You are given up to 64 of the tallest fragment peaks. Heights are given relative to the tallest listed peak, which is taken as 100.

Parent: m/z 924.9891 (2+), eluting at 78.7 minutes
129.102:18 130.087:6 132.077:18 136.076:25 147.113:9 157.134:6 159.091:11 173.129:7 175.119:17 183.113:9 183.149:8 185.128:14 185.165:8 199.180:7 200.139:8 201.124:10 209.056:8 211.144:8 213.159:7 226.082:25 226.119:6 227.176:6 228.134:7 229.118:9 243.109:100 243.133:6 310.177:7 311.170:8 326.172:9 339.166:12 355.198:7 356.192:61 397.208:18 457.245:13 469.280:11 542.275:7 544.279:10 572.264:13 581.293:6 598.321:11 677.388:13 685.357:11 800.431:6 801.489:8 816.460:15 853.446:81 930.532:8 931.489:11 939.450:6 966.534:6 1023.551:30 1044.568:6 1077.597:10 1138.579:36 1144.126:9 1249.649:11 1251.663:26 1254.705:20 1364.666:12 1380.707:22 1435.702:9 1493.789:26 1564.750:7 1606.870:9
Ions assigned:
147.113 y1 +K
310.177 y2 +Y
457.245 y3 +F
685.357 y5 +LD
853.446 y7 +PA
966.534 y8 +L
1023.551 y9 +G
1138.579 y10 +D
1251.663 y11 +I
1380.707 y12 +E
1493.789 y13 +L
1606.870 y14 +I
243.109 b2 +NQ
356.192 b3 +I
469.280 b4 +L
598.321 b5 +E
129.102 y1-H2O
130.087 y1-NH3
226.082 b2-NH3
339.166 b3-NH3
581.293 b5-NH3
157.134 internal-AL-CO
183.149 internal-LP-CO
185.128 internal-AL
199.180 internal-IL-CO
201.124 internal-ID-CO
211.144 internal-LP
227.176 internal-IL
229.118 internal-ID
243.133 internal-LE
397.208 internal-PALD
544.279 internal-PALDF
136.076 Y immonium
Peptide call: NQILEIDGLPALDFYK (high)
Precursor error: -1.8 ppm | Intensity explained: 68% | Observed mass: 1847.964 Da | Stretches of unproven order: N1-Q2, P10-A11, L12-D13

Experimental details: The origin of the sample is Maribacter sp. MAR_2009_72. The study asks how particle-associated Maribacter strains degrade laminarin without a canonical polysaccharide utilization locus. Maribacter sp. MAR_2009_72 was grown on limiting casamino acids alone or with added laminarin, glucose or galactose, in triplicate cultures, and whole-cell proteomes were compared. Sample details: strain: MAR_2009_72 (DSM 29384); material: cells; medium: HaHa_100V with 0.3 g/L casamino acids; treatment: galactose; dose: 2 g/L; time: harvest at OD600 0.25. Protein digestion was performed with trypsin. The instrument in this experiment was Q Exactive HF; ions were fragmented by HCD.